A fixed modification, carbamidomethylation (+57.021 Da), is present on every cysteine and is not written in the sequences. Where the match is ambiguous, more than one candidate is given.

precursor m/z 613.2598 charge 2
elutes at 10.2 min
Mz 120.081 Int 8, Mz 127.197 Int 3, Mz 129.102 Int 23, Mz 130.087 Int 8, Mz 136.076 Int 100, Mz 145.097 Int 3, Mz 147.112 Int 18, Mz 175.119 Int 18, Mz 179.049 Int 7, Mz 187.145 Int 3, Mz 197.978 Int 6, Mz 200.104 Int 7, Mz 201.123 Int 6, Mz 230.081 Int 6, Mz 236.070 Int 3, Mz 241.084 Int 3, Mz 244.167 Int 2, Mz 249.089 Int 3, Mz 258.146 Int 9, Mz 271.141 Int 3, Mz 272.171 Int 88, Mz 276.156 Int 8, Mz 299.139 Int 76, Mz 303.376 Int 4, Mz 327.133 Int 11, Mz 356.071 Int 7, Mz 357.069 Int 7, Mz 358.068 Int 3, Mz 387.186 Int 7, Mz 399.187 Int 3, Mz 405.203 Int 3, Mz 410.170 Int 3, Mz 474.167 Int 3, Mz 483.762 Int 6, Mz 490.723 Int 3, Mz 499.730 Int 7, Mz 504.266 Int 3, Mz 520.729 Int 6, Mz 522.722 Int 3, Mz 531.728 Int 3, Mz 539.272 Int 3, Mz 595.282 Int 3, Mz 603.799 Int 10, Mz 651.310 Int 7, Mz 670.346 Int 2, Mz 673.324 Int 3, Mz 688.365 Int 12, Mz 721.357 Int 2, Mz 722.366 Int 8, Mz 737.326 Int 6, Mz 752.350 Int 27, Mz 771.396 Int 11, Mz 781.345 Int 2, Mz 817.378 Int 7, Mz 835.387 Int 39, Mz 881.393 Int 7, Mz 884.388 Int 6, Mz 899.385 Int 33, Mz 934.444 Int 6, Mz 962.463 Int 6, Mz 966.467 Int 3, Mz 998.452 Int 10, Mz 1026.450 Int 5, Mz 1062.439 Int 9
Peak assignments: 147.112 -> y1; 276.156 -> y2; 405.203 -> y3; 504.266 -> y4; 651.310 -> y5; 752.350 -> y6; 899.385 -> y7; 1062.439 -> y8; 531.728 -> y8^2; 327.133 -> b2; 474.167 -> b3; 129.102 -> y1-H2O; 130.087 -> y1-NH3; 258.146 -> y2-H2O; 387.186 -> y3-H2O; 835.387 -> y7-CH4SO; 998.452 -> y8-CH4SO; 499.730 -> y8-CH4SO^2; 522.722 -> y8-H2O^2; 410.170 -> b3-CH4SO; 299.139 -> a2; 249.089 -> internal M(ox)T; 136.076 -> immonium Y
Plausible peptides:
  YYM(ox)TM(ox)VEEK | 0.99
Modifications: oxidation on M3 and oxidation on M5
Chemical formula: C53H80N10O19S2
Theoretical neutral mass: 1224.5043 Da
Matched intensity: 57%
Observed mass: 1224.505 Da
Stretches of unproven order: none

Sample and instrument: The proteins underwent trypsin digestion. The spectra were recorded with HCD fragmentation.